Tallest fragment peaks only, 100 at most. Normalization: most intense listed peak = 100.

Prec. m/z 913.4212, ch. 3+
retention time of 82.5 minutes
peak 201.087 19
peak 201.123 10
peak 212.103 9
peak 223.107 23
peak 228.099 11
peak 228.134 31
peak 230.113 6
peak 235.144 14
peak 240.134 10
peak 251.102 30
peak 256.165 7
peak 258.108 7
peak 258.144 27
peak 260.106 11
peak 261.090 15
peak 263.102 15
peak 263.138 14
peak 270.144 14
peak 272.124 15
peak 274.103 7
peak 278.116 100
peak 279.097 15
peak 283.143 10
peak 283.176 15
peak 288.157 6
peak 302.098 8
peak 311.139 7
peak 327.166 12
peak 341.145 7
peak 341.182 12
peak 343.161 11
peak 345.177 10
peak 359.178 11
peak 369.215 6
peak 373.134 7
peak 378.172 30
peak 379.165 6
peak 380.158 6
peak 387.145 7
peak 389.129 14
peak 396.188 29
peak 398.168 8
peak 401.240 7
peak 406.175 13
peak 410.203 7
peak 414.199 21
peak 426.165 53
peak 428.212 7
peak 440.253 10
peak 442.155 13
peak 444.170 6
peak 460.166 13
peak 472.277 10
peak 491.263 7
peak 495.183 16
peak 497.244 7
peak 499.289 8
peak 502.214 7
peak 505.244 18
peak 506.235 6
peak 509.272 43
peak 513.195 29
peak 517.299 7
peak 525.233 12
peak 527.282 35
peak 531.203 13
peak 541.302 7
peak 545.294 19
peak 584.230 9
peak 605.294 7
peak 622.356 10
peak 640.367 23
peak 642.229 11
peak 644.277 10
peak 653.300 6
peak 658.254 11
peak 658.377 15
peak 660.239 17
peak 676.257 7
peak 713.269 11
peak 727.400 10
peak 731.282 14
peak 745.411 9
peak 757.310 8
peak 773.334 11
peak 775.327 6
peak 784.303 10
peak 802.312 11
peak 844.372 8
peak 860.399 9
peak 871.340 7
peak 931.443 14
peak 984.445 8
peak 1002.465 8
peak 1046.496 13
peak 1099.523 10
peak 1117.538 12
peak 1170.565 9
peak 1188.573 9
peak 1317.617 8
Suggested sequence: SVASSLLSGEN[+0.9840]AAEAASYFDYVVGAMQ
Confidence: very likely
Alternatives: none found
Modified residues: deamidation on N11 | Formula: C119H180N28O44S | Calculated mass: 2737.2429 Da | Share of listed intensity explained: 50% | Backbone bonds with an ion: 12 of 26 | Observed mass: 2737.242 Da | Stretches of unproven order: S1-A3, S5-L6, G9-N11, A15-V22, G24-A25, M26-Q27
What each peak is:
ion	m/z
int AAS-H2O	212.103
int VGA	228.134
int AAS	230.113
b3-H2O+	240.134
int VVG	256.165
int N[+0.9840]AA	258.108
b3+	258.144
y2-H2O+	260.106
y2-NH3+	261.090
int SSL-H2O	270.144
int AAE	272.124
int SGE	274.103
y2+	278.116
int SSL	288.157
int GEN[+0.9840]	302.098
b4-H2O+	327.166
int AAEA	343.161
b4+	345.177
int GEN[+0.9840]A	373.134
int SYF-H2O	380.158
int SGEN[+0.9840]	389.129
int SYF	398.168
int SSLL	401.240
y4+	406.175
b5-H2O+	414.199
int YFD	426.165
y5+	505.244
int SYFD	513.195
a6+	517.299
int FDYV	525.233
b6-H2O+	527.282
b6+	545.294
b7-H2O+	640.367
b7+	658.377
b8-H2O+	727.400
b8+	745.411
b11+	1046.496
b12-H2O+	1099.523
b12+	1117.538
b13-H2O+	1170.565
b13+	1188.573
b14+	1317.617

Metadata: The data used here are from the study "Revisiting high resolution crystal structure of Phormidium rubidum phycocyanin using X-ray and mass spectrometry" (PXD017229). Sample species: Phormidium rubidum A09DM. Experimental condition: strain: A09DM; material: purified phycocyanin; extract: Trypsin/Lys-C digest. enzyme=trypsin. Instrument: Q Exactive.